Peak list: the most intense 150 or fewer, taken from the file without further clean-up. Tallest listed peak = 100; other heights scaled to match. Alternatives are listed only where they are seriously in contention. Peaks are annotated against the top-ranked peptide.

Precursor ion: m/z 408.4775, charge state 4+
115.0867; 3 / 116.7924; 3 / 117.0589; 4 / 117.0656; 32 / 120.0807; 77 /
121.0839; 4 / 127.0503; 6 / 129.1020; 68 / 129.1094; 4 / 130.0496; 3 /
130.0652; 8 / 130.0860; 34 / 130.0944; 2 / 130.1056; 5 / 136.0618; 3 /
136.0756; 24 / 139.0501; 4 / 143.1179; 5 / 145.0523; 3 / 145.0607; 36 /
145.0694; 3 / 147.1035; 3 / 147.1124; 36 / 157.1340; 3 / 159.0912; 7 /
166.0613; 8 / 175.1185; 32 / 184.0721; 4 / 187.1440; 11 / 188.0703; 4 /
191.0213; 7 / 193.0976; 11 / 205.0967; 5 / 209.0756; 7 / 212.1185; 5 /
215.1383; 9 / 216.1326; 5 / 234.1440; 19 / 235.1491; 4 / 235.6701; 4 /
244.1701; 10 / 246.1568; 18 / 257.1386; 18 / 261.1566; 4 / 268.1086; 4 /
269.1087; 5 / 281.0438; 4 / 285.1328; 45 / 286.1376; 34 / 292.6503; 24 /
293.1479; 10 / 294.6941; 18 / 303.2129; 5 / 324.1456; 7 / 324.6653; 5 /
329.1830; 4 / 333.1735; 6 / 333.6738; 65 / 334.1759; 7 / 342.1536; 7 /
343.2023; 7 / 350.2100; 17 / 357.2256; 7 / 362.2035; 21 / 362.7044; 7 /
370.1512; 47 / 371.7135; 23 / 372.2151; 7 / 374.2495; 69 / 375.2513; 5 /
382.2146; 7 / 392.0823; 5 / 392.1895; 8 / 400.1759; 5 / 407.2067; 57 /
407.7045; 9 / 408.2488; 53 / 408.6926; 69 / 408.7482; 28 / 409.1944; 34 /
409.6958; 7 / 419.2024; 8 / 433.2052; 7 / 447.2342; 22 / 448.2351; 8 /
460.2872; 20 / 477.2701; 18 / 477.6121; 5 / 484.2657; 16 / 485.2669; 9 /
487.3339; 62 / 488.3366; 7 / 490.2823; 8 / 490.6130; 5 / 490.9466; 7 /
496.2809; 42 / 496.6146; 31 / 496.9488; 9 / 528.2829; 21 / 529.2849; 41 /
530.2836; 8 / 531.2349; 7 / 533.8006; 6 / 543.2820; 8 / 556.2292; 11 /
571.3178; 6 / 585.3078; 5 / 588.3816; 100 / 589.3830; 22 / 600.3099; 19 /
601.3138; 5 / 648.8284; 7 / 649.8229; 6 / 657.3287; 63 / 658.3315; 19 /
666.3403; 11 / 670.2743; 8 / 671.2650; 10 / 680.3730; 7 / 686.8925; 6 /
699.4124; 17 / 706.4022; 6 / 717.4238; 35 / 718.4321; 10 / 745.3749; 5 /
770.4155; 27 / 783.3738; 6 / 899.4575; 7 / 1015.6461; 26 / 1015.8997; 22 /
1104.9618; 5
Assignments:
a2	117.0656
b2-H2O	127.0503
y1-H2O	129.1020
y1-NH3	130.0860
b2	145.0607
y1	147.1124
b3-H2O	184.0721
y4++	244.1701
y5++	294.6941
y2	303.2129
y6-H2O++	350.2100
y3-NH3	357.2256
y3	374.2495
y3 isotope	375.2513
b9-H2O++	392.1895
y13+++	477.2701
y4	487.3339
y4 isotope	488.3366
y14+++	496.2809
y14+++ isotope	496.6146
y14+++ 2nd isotope	496.9488
y5	588.3816
y5 isotope	589.3830
y12++	686.8925
y6-H2O	699.4124
y13-H2O++	706.4022
y6	717.4238
y6 isotope	718.4321
b9-H2O	783.3738
Rank 1: GSGGSLRGEIETLARK [firm]
PTMs: none; Monoisotopic mass: 1629.8798 Da; Precursor mass error: +0.7 ppm; Protein: phosphoenolpyruvate--protein phosphotransferase (ptsP, A0A0H3C823); Residues: 734-749; Neutral mass: 1629.881 Da

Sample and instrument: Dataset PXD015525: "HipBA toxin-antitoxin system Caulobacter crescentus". The analysed material came from Caulobacter vibrioides NA1000. Experimental condition: strain: NA1000; material: cells; genotype: wild type; time: exponential phase; medium: PYE; extract: SCX fraction, IMAC phosphopeptide enrichment. Proteins were cut into peptides with trypsin. Peptides were fragmented with HCD and the spectra were recorded on Q Exactive.